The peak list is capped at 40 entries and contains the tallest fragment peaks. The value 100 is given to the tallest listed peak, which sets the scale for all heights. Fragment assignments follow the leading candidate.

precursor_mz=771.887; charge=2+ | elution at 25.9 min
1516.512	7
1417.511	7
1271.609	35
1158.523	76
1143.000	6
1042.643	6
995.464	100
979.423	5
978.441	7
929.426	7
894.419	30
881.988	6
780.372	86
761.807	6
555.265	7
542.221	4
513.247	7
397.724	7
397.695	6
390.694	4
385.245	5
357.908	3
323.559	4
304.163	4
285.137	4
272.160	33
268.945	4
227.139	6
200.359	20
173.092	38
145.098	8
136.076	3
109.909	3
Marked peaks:
y2: 304.163
y4: 555.265
y6: 780.372
y6^2: 390.694
y7: 894.419
y8: 995.464
y9: 1158.523
y10: 1271.609
b2: 173.092
b3: 272.160
b4: 385.245
y8-17: 978.441
a2: 145.098
immonium Y: 136.076
Putative peptide: TAVLYTNPQNHER
Match probability: 99%
Next best: none close
PTMs: none | Molecular formula: C66H103N21O22 | Matched intensity: 79% | Source protein: Aldehyde-alcohol dehydrogenase (adhE, A0A0B7H3C5) | Precursor neutral mass: 1541.759 Da | Order taken from the database: T1-A2, P8-Q9, N10-H11, E12-R13

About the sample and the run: Sample details: organism: Treponema phagedenis; material: cell pellet. Protease used: trypsin. Spectra from Q Exactive.